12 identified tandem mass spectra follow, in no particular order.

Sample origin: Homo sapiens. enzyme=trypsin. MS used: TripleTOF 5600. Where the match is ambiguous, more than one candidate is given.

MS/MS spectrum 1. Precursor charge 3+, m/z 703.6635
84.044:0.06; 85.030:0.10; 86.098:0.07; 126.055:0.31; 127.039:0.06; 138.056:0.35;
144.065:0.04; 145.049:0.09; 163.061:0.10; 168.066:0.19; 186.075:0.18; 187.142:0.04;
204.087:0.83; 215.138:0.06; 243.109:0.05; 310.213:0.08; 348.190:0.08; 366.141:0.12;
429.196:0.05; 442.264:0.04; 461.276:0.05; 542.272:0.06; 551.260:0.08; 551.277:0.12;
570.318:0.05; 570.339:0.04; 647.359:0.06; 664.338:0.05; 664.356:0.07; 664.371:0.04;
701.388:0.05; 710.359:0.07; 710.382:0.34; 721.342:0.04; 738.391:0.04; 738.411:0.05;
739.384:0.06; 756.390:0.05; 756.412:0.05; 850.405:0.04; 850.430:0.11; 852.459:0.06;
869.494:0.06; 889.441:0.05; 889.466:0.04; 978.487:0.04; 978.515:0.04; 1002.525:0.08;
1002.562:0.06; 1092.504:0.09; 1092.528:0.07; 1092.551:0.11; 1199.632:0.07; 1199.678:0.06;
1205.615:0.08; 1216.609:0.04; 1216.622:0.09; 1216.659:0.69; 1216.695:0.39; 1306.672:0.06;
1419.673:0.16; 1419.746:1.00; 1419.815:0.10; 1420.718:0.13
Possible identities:
  LTINQWISN[Glycan:HexNAc2Hex3]K: 90%
Share of listed intensity explained: 61% | Precursor neutral mass: 2107.969 Da
Fragment ions: 1419.746: Y1, 204.087: oxonium HexNAc, 1216.659: Y0, 138.056: oxonium HexNAc fragment, 710.382: Y1^2, 168.066: oxonium HexNAc-2H2O, 186.075: oxonium HexNAc-H2O, 366.141: oxonium HexHexNAc, 348.190: y3, 1002.525: y8, 310.213: b3-H2O, 86.098: immonium L/I, 542.272: internal INQW, 647.359: y5, 852.459: b7-NH3, 215.138: b2, 739.384: b6-NH3, 869.494: b7, 84.044: immonium Q-NH3, 243.109: internal NQ, 756.412: b6, 461.276: y4, 889.441: y7, 570.318: b5, 187.142: a2, 738.391: b6-H2O, 442.264: b4, 144.065: oxonium HexNAc fragment

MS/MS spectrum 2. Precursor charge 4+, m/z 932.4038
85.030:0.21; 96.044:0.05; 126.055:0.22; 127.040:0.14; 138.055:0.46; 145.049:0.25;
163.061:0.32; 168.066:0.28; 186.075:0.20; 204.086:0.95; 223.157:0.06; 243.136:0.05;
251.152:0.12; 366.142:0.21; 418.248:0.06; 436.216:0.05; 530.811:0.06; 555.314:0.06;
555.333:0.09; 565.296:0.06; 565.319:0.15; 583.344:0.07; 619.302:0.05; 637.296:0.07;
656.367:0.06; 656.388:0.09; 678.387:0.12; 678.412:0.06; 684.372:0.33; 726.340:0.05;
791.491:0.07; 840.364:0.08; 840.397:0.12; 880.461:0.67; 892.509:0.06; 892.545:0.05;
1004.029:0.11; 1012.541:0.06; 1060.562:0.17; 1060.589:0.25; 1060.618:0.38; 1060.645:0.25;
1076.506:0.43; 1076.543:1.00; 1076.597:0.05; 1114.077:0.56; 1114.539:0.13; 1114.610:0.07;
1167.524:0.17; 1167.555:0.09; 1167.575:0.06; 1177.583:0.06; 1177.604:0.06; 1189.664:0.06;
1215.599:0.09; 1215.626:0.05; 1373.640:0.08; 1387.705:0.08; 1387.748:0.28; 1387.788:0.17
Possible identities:
  HLNASNPTEPATIIFTAAR with an N-glycan of about 1703 Da, composition not settled: 90%
Precursor neutral mass: 3725.586 Da
Fragment ions: 204.086: oxonium HexNAc, 1114.077: Y1^2, 138.055: oxonium HexNAc fragment, 1060.618: y10, 168.066: oxonium HexNAc-2H2O, 1387.748: y13, 366.142: oxonium HexHexNAc, 186.075: oxonium HexNAc-H2O, 565.319: y5, 1114.539: b11-H2O, 251.152: b2, 678.387: y6, 1215.599: b12-H2O, 637.296: b6, 791.491: y7, 1189.664: y11, 530.811: y10^2, 892.509: y8, 223.157: a2, 418.248: y4, 1012.541: Y0^2, 619.302: b6-H2O

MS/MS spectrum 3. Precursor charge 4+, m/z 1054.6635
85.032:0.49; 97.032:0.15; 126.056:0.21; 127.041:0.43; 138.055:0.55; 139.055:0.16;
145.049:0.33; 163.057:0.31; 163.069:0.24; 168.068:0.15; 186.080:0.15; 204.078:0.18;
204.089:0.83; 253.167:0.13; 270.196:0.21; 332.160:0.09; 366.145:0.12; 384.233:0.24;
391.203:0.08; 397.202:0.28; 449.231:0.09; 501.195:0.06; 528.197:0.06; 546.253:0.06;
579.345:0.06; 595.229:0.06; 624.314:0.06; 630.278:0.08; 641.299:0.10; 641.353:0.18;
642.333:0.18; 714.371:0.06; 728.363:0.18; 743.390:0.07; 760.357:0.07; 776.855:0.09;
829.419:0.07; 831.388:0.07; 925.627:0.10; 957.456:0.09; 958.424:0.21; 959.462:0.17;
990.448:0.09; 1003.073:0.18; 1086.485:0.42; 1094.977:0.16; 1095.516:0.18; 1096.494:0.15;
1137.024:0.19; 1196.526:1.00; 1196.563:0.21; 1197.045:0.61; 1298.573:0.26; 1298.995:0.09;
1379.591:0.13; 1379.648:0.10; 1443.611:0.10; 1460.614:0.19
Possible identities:
  LRNPC[Carbamidomethyl]TSEQNC[Carbamidomethyl]TSPFSYK carrying about 2027 Da of N-glycan of unsettled composition: 90%
Precursor neutral mass: 4214.625 Da
Fragment ions: 1196.526: Y1^2, 204.089: oxonium HexNAc, 138.055: oxonium HexNAc fragment, 1086.485: b9, 397.202: y3, 384.233: b3, 958.424: b8, 270.196: b2, 728.363: y6, 1094.977: Y0^2, 186.080: oxonium HexNAc-H2O, 168.068: oxonium HexNAc-2H2O, 253.167: b2-NH3, 366.145: oxonium HexHexNAc, 1443.611: b12-H2O, 332.160: internal SPF, 829.419: y7, 624.314: y5-NH3, 528.197: oxonium Hex2HexNAc

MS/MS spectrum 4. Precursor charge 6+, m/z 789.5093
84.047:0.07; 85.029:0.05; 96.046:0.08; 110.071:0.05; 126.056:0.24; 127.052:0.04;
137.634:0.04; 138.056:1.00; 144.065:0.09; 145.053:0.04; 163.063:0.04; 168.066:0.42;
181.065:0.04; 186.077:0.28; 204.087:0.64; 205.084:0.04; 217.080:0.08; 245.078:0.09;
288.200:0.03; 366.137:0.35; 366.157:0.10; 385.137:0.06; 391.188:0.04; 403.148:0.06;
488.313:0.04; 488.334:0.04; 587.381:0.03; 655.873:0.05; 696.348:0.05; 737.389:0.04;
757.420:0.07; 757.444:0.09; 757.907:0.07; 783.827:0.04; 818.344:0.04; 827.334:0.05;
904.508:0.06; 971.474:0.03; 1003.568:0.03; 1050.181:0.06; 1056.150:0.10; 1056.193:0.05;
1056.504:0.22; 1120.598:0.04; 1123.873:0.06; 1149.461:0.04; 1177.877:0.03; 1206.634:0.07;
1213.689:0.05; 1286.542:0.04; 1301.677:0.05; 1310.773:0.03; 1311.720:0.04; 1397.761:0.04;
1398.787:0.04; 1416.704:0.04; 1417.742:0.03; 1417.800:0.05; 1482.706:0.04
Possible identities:
  DEGTYTC[Carbamidomethyl]ALHHSGHSPPISSQNVTVLR carrying about 1769 Da of N-glycan of unsettled composition: 90%
Precursor neutral mass: 4731.012 Da
Fragment ions: 138.056: oxonium HexNAc fragment, 204.087: oxonium HexNAc, 168.066: oxonium HexNAc-2H2O, 366.137: oxonium HexHexNAc, 186.077: oxonium HexNAc-H2O, 1056.150: Y1^3, 144.065: oxonium HexNAc fragment, 245.078: b2, 217.080: a2, 385.137: b4-H2O, 1123.873: Y2^3, 403.148: b4, 827.334: b15^2, 655.873: y12^2, 1213.689: y11, 110.071: immonium H, 818.344: b15-H2O^2, 783.827: b14^2, 1397.761: y13, 488.313: y4, 1177.877: Y3^3, 1003.568: y9, 288.200: y2, 587.381: y5

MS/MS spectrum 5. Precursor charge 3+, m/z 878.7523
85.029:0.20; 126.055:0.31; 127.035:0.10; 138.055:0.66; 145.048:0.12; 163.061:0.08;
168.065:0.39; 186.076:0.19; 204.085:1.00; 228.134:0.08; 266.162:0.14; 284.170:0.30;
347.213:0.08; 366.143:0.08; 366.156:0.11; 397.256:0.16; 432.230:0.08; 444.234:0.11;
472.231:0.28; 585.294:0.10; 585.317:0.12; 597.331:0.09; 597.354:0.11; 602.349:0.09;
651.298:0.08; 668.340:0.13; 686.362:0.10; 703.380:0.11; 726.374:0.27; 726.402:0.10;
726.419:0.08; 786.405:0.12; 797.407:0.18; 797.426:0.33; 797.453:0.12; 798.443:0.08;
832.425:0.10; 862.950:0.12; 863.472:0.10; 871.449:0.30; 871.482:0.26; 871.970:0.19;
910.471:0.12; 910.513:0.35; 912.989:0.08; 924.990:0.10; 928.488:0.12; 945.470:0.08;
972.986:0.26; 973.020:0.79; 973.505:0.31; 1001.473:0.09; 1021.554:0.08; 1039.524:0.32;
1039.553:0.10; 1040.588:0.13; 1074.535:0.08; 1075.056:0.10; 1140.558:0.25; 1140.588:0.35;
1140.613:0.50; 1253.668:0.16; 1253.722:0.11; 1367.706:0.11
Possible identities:
  GLGFN[Glycan:HexNAc2Hex3]LTELAEAEIHK: 90%
Share of listed intensity explained: 48% | Precursor neutral mass: 2633.235 Da
Fragment ions: 204.085: oxonium HexNAc, 138.055: oxonium HexNAc fragment, 168.065: oxonium HexNAc-2H2O, 1140.588: y10, 910.513: y8, 284.170: y2, 871.449: Y0^2, 726.374: y6, 972.986: Y1^2, 186.076: oxonium HexNAc-H2O, 797.407: y7, 1253.668: y11, 397.256: y3, 266.162: y2-H2O, 786.405: y14^2, 928.488: b9-NH3, 1367.706: y12, 703.380: b7, 1039.553: y9, 686.362: b7-NH3, 585.294: b6-NH3, 832.425: b8, 597.331: y5, 1074.535: Y2^2, 366.143: oxonium HexHexNAc, 228.134: b3

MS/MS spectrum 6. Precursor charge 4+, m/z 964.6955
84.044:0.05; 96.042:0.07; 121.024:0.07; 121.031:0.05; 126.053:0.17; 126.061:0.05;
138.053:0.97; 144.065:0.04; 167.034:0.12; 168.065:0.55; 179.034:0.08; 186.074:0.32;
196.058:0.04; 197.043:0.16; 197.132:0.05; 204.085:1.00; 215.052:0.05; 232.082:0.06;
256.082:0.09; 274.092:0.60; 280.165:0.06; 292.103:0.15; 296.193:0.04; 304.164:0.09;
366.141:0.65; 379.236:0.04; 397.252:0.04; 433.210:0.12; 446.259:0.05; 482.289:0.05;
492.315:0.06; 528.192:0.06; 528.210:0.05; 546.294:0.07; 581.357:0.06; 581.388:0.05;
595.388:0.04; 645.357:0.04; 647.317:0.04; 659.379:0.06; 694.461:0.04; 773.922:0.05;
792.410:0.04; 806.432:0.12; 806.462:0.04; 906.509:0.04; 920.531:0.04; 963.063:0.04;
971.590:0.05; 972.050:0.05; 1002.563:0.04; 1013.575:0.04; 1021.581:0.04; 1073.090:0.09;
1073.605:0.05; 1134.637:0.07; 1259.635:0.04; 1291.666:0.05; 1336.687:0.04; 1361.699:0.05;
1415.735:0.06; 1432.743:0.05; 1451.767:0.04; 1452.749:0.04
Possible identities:
  VPVTLALN[Glycan:HexNAc4Hex5NeuAc1]NTLFLIEER: 90%
Share of listed intensity explained: 73% | Precursor neutral mass: 3854.753 Da
Fragment ions: 204.085: oxonium HexNAc, 138.053: oxonium HexNAc fragment, 366.141: oxonium HexHexNAc, 274.092: oxonium NeuAc-H2O, 168.065: oxonium HexNAc-2H2O, 186.074: oxonium HexNAc-H2O, 292.103: oxonium NeuAc, 806.432: y6, 433.210: y3, 1073.090: Y1^2, 304.164: y2, 546.294: y4, 1134.637: y9, 492.315: b5-H2O, 659.379: y5, 1415.735: y12-NH3, 528.192: oxonium Hex2HexNAc, 581.357: b6, 84.044: immonium E-H2O, 197.132: b2, 1336.687: Y4^2, 296.193: b3, 694.461: b7, 144.065: oxonium HexNAc fragment, 397.252: b4, 379.236: b4-H2O, 595.388: internal PVTLAL, 1002.563: y8-H2O

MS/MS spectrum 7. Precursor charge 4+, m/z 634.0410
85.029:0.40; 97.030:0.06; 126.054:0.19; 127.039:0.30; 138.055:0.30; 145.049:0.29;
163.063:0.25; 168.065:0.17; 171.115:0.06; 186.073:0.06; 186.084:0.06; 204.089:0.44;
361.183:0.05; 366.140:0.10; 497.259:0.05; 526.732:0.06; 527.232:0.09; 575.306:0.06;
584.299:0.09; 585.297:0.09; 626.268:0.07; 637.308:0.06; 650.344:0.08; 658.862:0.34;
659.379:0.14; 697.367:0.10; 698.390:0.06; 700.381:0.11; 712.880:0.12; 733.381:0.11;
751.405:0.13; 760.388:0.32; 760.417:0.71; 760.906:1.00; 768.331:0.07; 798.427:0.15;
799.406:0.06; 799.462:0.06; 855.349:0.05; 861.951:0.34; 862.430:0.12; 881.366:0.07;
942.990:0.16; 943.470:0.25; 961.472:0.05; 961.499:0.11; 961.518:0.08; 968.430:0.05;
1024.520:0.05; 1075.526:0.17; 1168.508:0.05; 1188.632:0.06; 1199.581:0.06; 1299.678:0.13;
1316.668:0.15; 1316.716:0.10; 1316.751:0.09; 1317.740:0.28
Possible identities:
  KLN[Glycan:HexNAc2Hex5]YTLSQGHR: 90%
Share of listed intensity explained: 33% | Precursor neutral mass: 2532.135 Da
Fragment ions: 204.089: oxonium HexNAc, 861.951: Y2^2, 658.862: Y0^2, 760.388: Y1^2, 138.055: oxonium HexNAc fragment, 943.470: y8-H2O, 168.065: oxonium HexNAc-2H2O, 1075.526: y9, 798.427: y7, 366.140: oxonium HexHexNAc, 1316.716: Y0, 697.367: y6, 584.299: y5, 186.073: oxonium HexNAc-H2O, 1188.632: y10, 497.259: y4, 961.472: y8

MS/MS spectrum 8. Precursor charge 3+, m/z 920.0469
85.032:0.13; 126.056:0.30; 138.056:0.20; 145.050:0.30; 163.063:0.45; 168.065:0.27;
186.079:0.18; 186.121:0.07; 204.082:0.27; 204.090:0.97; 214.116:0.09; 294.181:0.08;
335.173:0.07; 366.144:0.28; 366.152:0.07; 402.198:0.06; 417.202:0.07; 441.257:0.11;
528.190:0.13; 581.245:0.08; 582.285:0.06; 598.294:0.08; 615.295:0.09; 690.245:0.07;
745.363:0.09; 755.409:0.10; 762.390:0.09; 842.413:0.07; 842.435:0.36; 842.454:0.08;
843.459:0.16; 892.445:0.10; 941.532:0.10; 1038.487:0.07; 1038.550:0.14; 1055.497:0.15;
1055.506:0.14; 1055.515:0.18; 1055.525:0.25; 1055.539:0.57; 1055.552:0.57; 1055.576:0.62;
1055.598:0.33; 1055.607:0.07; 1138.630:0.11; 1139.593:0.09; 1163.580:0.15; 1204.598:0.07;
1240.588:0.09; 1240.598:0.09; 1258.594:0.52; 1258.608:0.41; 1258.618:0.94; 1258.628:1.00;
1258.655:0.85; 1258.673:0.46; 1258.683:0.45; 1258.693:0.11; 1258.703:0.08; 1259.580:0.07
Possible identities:
  N[Glycan:HexNAc2Hex8]VSTNVFFK: 90%
Share of listed intensity explained: 33% | Precursor neutral mass: 2757.119 Da
Fragment ions: 1258.628: Y1, 204.090: oxonium HexNAc, 1055.552: Y0, 842.435: y7, 366.144: oxonium HexHexNAc, 168.065: oxonium HexNAc-2H2O, 138.056: oxonium HexNAc fragment, 186.079: oxonium HexNAc-H2O, 528.190: oxonium Hex2HexNAc, 441.257: y3, 755.409: y6, 214.116: b2, 762.390: b7, 745.363: b7-NH3, 294.181: y2, 598.294: b6-NH3, 186.121: a2, 402.198: b4

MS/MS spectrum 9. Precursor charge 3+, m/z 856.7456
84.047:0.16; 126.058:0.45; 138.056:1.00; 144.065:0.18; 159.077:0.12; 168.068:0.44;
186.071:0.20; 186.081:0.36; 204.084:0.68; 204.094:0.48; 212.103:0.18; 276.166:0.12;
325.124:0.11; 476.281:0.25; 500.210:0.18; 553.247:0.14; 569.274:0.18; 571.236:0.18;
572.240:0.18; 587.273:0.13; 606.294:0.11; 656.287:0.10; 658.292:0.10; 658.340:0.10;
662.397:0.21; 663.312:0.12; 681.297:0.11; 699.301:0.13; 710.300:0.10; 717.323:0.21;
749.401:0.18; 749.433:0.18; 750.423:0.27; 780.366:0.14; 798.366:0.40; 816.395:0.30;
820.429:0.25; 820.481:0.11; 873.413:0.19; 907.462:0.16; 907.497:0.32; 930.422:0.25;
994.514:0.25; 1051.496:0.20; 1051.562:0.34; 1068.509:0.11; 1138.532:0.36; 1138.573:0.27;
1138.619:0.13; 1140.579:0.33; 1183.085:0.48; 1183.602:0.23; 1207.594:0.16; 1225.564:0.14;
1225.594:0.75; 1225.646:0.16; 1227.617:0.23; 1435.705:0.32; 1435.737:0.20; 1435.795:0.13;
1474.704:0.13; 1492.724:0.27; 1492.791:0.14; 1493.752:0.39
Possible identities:
  ASASGSGAQVGGPISSGSSASSVTVTR and O-linked sugar of composition HexNAc1 (+203.079 Da), position not fixed by the fragments: 90%
Precursor neutral mass: 2567.215 Da
Fragment ions: 138.056: oxonium HexNAc fragment, 1225.594: y13, 204.084: oxonium HexNAc, 1183.085: Y0^2, 168.068: oxonium HexNAc-2H2O, 798.366: b10-H2O, 1140.579: b14, 907.497: y9, 816.395: b10, 1138.573: y12, 476.281: y4, 994.514: y10, 930.422: b12, 1227.617: b15, 717.323: b9, 1435.737: y15, 873.413: b11, 212.103: b3-H2O, 749.401: y7, 144.065: oxonium HexNAc fragment, 500.210: b7-H2O, 571.236: b8-H2O, 1207.594: y13-H2O, 699.301: b9-H2O, 276.166: y2, 159.077: b2, 1068.509: y24^2

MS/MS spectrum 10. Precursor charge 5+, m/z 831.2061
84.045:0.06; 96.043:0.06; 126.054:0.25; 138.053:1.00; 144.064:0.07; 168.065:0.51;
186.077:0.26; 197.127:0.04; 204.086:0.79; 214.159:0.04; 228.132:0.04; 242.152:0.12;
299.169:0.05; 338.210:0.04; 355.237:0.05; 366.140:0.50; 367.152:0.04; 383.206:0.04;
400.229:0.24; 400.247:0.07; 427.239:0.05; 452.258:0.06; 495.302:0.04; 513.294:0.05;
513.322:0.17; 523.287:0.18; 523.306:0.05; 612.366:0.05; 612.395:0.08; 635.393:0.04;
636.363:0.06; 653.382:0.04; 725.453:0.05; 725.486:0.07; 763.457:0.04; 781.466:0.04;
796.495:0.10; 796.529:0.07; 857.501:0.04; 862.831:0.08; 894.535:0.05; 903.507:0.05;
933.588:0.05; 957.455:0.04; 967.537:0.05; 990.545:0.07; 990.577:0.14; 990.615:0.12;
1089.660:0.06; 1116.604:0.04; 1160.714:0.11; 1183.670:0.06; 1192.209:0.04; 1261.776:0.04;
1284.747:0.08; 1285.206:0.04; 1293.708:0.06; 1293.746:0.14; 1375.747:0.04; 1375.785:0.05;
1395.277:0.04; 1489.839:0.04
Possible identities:
  QLINALQINNTAVGHALVLPAGR plus an N-glycan near 1769 Da; its composition is open: 90%
Precursor neutral mass: 4150.994 Da
Fragment ions: 138.053: oxonium HexNAc fragment, 204.086: oxonium HexNAc, 168.065: oxonium HexNAc-2H2O, 366.140: oxonium HexHexNAc, 186.077: oxonium HexNAc-H2O, 400.229: y4, 523.287: b5-NH3, 513.322: y5, 990.577: y10, 242.152: b2, 796.495: y8, 612.395: y6, 862.831: Y1^3, 144.064: oxonium HexNAc fragment, 84.045: immonium Q-NH3, 1293.708: Y1^2, 452.258: b4-NH3, 1089.660: y11, 636.363: b6-NH3, 355.237: b3, 1375.785: y14, 725.453: y7, 894.535: b8, 781.466: b7, 214.159: a2, 1395.277: Y2^2, 763.457: b7-H2O, 383.206: y4-NH3, 1489.839: y15, 338.210: b3-NH3, 635.393: b6-H2O

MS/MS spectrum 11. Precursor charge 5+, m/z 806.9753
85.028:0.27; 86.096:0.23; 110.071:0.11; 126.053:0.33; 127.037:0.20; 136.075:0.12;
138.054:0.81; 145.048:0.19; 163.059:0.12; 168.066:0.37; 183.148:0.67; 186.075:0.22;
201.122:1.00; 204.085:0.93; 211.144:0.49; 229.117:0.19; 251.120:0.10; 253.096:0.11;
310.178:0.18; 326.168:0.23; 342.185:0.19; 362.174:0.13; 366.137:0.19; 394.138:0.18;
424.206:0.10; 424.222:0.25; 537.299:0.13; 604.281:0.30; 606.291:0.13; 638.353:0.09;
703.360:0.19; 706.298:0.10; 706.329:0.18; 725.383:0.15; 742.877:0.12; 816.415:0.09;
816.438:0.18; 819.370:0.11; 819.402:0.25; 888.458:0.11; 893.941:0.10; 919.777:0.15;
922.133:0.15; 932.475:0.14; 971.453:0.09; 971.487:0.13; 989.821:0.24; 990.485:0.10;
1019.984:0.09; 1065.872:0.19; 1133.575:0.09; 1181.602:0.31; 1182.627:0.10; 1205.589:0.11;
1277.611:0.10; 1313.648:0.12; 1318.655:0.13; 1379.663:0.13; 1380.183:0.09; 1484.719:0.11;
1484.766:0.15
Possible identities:
  DLPIMFDVLIHDPSHFLNYSTINYK carrying about 1038 Da of N-glycan of unsettled composition: 90%
Precursor neutral mass: 4029.840 Da
Fragment ions: 201.122: a2, 204.085: oxonium HexNAc, 138.054: oxonium HexNAc fragment, 183.148: internal LP-CO, 211.144: internal LP, 168.066: oxonium HexNAc-2H2O, 604.281: internal PIMFD, 819.402: b21^3, 424.222: y3, 326.168: b3, 86.096: immonium L/I, 186.075: oxonium HexNAc-H2O, 366.137: oxonium HexHexNAc, 342.185: internal PIM, 1065.872: Y1^3, 229.117: b2, 310.178: y2, 922.133: y23^3, 725.383: y6, 362.174: internal FDV, 537.299: y4, 136.075: immonium Y, 110.071: immonium H, 253.096: internal HD, 888.458: y7, 1277.611: y21^2, 638.353: y5, 1133.575: Y2^3

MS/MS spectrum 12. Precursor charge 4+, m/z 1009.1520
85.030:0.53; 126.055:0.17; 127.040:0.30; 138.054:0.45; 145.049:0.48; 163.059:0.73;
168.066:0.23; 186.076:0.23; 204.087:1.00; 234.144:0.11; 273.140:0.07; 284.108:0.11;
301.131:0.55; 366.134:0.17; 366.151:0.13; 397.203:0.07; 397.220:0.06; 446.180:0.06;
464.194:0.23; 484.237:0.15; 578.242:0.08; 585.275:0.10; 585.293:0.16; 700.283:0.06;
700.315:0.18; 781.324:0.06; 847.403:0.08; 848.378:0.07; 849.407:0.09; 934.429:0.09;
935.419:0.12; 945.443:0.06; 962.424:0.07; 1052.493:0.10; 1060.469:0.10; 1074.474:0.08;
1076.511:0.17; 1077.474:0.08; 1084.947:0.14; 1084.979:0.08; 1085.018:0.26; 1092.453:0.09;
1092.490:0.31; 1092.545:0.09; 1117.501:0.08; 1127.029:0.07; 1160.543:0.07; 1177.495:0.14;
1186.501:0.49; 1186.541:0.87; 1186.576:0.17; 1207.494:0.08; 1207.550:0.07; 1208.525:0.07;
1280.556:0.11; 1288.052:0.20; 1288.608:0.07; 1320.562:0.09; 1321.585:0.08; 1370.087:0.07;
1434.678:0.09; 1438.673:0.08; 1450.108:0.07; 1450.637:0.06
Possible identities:
  YHYN[Glycan:HexNAc2Hex9]GTLLDGTSFDTSYSK: 90%
Share of listed intensity explained: 50% | Precursor neutral mass: 4032.579 Da
Fragment ions: 204.087: oxonium HexNAc, 1186.541: Y1^2, 301.131: b2, 138.054: oxonium HexNAc fragment, 1092.490: y10, 186.076: oxonium HexNAc-H2O, 168.066: oxonium HexNAc-2H2O, 464.194: b3, 1288.052: Y2^2, 700.315: y6, 366.134: oxonium HexHexNAc, 585.293: y5, 484.237: y4, 234.144: y2, 1060.469: b9-NH3, 934.429: y8, 1074.474: y10-H2O, 578.242: b4, 1207.494: y11, 1117.501: b10-NH3, 1084.979: Y0^2, 397.203: y3, 1450.108: Y4^2, 273.140: a2, 446.180: b3-H2O, 945.443: b8-NH3